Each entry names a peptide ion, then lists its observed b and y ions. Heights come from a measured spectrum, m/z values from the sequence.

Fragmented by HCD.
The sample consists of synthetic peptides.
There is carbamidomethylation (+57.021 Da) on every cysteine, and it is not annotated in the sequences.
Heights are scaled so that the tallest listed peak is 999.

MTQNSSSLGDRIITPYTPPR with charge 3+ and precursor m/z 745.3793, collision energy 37
175.119: 200 y1
233.095: 230 b2
365.698: 90 y6^2+
369.224: 360 y3
470.272: 190 y4
607.356: 529 y10^2+
633.336: 140 y5
693.380: 320 y12^2+
730.388: 659 y6
749.922: 180 y13^2+
793.438: 330 y14^2+
831.436: 380 y7
836.954: 470 y15^2+
880.471: 709 y16^2+
937.492: 999 y17^2+
944.520: 210 y8
1001.521: 599 y18^2+
1052.045: 240 y19^2+

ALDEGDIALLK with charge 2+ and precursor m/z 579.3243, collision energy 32
147.113: 150 y1
185.128: 509 b2
260.197: 210 y2
300.155: 220 b3
373.281: 200 y3
429.198: 20 b4
444.318: 210 y4
486.219: 50 b5
543.806: 30 y10^2+
557.402: 150 y5
601.246: 200 b6
672.429: 60 y6
714.330: 190 b7
729.451: 480 y7
785.368: 20 b8
858.493: 250 y8
898.452: 10 b9
973.520: 999 y9
1086.604: 20 y10

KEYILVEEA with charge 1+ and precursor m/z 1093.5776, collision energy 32
258.145: 529 b2
348.140: 30 y3
421.208: 519 b3
534.292: 999 b4
647.376: 869 b5
746.445: 619 b6
875.487: 290 b7
1004.530: 170 b8

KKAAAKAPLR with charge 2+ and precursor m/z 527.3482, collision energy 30
175.119: 160 y1
257.197: 180 b2
328.234: 130 b3
385.256: 150 y3
399.253: 340 y8^2+
456.293: 220 y4
463.301: 659 y9^2+
584.388: 200 y5
655.425: 290 y6
726.462: 380 y7
797.499: 999 y8
925.594: 230 y9

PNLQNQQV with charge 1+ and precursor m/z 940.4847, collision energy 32
212.103: 999 b2
246.145: 150 y2
325.187: 709 b3
453.246: 759 b4
567.289: 430 b5
616.305: 110 y5
695.347: 470 b6
823.406: 180 b7

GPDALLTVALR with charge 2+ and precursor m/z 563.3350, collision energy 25
155.081: 90 b2
175.119: 50 y1
270.108: 290 b3
288.203: 60 y2
341.146: 320 b4
359.240: 160 y3
454.230: 410 b5
458.309: 200 y4
534.824: 70 y10^2+
559.356: 779 y5
567.314: 230 b6
668.361: 50 b7
672.440: 999 y6
767.430: 20 b8
785.524: 390 y7
856.561: 130 y8
971.588: 130 y9

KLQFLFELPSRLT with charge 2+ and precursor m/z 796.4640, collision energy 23
120.066: 10 y1
242.186: 170 b2
370.245: 250 b3
476.283: 40 y4
517.313: 190 b4
573.336: 999 y5
630.397: 480 b5
675.874: 120 y11^2+
680.393: 260 b11^2+
686.420: 450 y6
732.417: 70 y12^2+
736.935: 759 b12^2+
777.466: 230 b6
815.462: 410 y7
906.508: 220 b7
962.531: 659 y8
1019.592: 440 b8
1075.615: 240 y9
1222.683: 250 y10
1350.742: 110 y11
1463.826: 60 y12

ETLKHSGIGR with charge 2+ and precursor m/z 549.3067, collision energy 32
175.119: 70 y1
231.098: 80 b2
232.140: 30 y2
313.672: 130 y6^2+
377.720: 150 y7^2+
402.246: 130 y4
434.262: 150 y8^2+
484.785: 100 y9^2+
489.278: 390 y5
609.336: 50 b5
626.337: 999 y6
754.432: 260 y7
867.516: 80 y8

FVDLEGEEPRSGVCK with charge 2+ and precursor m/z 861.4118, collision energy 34
147.113: 130 y1
247.144: 370 b2
307.143: 250 y2
362.171: 999 b3
475.255: 50 b4
550.265: 50 y5
559.767: 60 y10^2+
604.298: 40 b5
624.288: 80 y11^2+
680.830: 70 y12^2+
738.343: 120 y13^2+
787.878: 50 y14^2+
803.419: 829 y7
932.462: 200 y8
1061.504: 70 y9
1118.526: 739 y10
1247.568: 509 y11
1360.653: 220 y12
1415.680: 70 b13
1475.679: 330 y13